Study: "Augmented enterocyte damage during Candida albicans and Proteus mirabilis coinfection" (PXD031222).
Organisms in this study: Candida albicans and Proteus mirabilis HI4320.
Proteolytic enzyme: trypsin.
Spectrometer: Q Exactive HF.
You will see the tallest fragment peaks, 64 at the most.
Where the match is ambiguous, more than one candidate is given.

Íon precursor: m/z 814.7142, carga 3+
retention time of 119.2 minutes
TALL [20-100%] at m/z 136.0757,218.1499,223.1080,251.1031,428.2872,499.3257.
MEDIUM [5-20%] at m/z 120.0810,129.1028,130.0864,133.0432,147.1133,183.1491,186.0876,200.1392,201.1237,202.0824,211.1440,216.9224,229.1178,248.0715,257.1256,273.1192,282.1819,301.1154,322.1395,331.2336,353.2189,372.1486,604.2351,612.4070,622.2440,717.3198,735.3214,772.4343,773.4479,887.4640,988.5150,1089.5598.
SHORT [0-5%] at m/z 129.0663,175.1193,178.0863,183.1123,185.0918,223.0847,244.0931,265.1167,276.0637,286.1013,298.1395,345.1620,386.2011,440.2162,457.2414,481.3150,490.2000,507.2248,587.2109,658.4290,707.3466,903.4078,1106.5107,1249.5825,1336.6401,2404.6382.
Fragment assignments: 147.1133 is y1; 218.1499 is y2; 331.2336 is y3; 428.2872 is y4; 499.3257 is y5; 612.4070 is y6; 772.4343 is y7; 887.4640 is y8; 988.5150 is y9; 1089.5598 is y10; 1249.5825 is y11; 1336.6401 is y12; 251.1031 is b2; 322.1395 is b3; 507.2248 is b5; 622.2440 is b6; 735.3214 is b7; 1106.5107 is b11; 129.1028 is y1-H2O; 130.0864 is y1-NH3; 200.1392 is y2-H2O; 201.1237 is y2-NH3; 490.2000 is b5-NH3; 604.2351 is b6-H2O; 717.3198 is b7-H2O; 903.4078 is b9-H2O; 223.1080 is a2; 129.0663 is internal-AG; 183.1491 is internal-PL-CO; 186.0876 is internal-GQ; 202.0824 is internal-SN; 211.1440 is internal-PL; 229.1178 is internal-DI; 244.0931 is internal-QD; 248.0715 is internal-SC(cam); 257.1256 is internal-AGQ; 273.1192 is internal-SNA; 276.0637 is internal-N(deam)C(cam); 282.1819 is internal-LAP; 301.1154 is internal-GQD; 353.2189 is internal-APLA; 372.1486 is internal-AGQD; 133.0432 is imm(C(cam)); 136.0757 is imm(Y)
What it could be:
* SYAGQDIVSNASC(cam)TTN(deam)C(cam)LAPLAK	firm
Mods: carbamidomethylation on C13, deamidation on N16 and carbamidomethylation on C17 | Chemical formula: C101H164N28O38S2 | Explained intensity: 87% | Cleavages seen: 17 of 22 | Protein: Glyceraldehyde-3-phosphate dehydrogenase (gapA, B4EXT7) | Taxon: Proteus mirabilis | Order not fixed by the main ion series: S1-Y2, G4-Q5, V8-A11